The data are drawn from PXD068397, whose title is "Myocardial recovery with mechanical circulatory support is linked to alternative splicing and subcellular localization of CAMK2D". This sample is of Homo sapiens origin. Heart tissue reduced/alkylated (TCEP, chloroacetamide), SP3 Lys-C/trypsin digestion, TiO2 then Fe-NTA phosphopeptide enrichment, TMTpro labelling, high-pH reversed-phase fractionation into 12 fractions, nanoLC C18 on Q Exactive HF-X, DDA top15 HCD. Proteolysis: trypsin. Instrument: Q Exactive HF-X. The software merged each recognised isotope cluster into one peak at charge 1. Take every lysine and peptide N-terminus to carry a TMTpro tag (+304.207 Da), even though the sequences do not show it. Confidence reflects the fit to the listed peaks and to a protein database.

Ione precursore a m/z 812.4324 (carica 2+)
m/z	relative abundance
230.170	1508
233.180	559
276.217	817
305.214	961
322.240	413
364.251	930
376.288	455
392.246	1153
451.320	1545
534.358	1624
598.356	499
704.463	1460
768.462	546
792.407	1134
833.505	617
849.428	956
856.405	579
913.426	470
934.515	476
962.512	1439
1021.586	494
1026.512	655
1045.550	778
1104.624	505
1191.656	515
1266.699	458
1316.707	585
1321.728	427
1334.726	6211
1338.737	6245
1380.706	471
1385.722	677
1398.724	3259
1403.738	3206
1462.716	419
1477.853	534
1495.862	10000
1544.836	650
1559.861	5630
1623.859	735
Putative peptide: SM(ox)STEGLM(ox)K
Confidence: 90%
Elemental formula: C55[13C]14H120N12[15N]4O23S2
Theoretical neutral mass: 1622.8505 Da
Error: -0.1 ppm
Intensity explained: 26%
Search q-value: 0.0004
Protein: Citrate synthase, mitochondrial (CS, O75390)
Residues: 451-459
Taxon: Homo sapiens
Identified fragments: y2-CH4SO at 534.358; y1 at 451.320; y4-CH4SO at 704.463; b7-CH4SO at 962.512; b1 at 392.246; b5-CH4SO at 792.407; whole tag at 305.214; b6-CH4SO at 849.428; a1 at 364.251; precursor at 1623.859; b7 at 1026.512; y5-CH4SO at 833.505; b5 at 856.405; y4 at 768.462; y2 at 598.356; y7-CH4SO at 1021.586; b6 at 913.426